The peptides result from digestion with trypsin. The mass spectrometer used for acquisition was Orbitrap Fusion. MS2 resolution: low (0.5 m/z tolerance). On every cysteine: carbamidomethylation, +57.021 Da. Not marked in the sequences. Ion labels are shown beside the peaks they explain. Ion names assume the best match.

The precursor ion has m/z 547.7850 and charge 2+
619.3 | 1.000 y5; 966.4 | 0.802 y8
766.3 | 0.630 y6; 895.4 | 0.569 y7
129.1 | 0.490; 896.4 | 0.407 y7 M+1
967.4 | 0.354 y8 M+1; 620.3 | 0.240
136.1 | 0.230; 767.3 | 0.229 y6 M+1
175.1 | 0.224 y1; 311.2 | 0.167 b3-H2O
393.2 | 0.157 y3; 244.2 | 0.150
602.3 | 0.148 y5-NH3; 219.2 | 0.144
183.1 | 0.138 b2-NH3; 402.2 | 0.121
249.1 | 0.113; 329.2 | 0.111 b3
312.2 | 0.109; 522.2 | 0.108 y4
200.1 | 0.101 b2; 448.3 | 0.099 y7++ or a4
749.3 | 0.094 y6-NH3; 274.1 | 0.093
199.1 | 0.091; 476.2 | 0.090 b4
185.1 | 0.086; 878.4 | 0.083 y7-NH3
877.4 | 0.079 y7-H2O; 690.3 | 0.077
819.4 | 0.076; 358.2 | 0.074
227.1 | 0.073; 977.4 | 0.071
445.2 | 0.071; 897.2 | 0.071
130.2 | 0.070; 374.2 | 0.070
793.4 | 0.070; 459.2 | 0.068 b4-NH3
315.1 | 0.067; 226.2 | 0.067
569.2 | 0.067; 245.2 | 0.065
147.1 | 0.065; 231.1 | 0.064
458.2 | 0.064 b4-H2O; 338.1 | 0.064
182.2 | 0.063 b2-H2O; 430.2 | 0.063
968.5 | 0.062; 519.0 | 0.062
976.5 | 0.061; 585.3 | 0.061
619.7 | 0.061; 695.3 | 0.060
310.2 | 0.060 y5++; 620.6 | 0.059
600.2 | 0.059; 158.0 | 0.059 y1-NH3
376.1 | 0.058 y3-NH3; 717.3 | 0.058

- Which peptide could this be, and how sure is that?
  1. KAEFPEFAR 99%

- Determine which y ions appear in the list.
  y1, y3, y4, y5, y6, y7 and y8.

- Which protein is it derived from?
  Short-chain dehydrogenase/reductase SDR (Tery_1795, Q114M0), residues 191 to 199.

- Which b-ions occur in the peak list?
  b2, b3 and b4.

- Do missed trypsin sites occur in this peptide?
  After K1; 1 in total.